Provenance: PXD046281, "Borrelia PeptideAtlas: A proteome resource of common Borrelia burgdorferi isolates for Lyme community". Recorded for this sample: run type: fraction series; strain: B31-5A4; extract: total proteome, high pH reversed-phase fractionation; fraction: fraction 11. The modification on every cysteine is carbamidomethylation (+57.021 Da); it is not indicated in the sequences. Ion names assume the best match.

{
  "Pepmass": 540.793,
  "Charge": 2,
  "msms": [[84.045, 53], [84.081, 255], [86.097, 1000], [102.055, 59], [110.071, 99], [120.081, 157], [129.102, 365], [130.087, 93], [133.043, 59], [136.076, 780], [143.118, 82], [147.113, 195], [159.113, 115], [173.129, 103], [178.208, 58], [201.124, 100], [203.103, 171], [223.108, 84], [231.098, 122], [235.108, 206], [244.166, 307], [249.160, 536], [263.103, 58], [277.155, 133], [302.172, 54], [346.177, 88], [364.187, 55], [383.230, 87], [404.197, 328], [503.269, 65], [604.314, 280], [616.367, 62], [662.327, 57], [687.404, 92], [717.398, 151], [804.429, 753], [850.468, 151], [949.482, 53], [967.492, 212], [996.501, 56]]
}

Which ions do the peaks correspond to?
147.113  y1
244.166  y2
404.197  y3
503.269  y4
604.314  y5
717.398  y6
804.429  y7
967.492  y8
277.155  b2
364.187  b3
129.102  y1-H2O
130.087  y1-NH3
949.482  y8-H2O
346.177  b3-H2O
249.160  a2
173.129  int. SI-CO
201.124  int. SI
302.172  int. SIT
84.081  imm(K-NH3)
86.097  imm(L/I)
133.043  imm(C(cam))
136.076  imm(Y)

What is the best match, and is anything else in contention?
IYSITVCPK
Confidence in the match: almost certain

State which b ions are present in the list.
b2 and b3.

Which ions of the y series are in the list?
y1, y2, y3, y4, y5, y6, y7 and y8.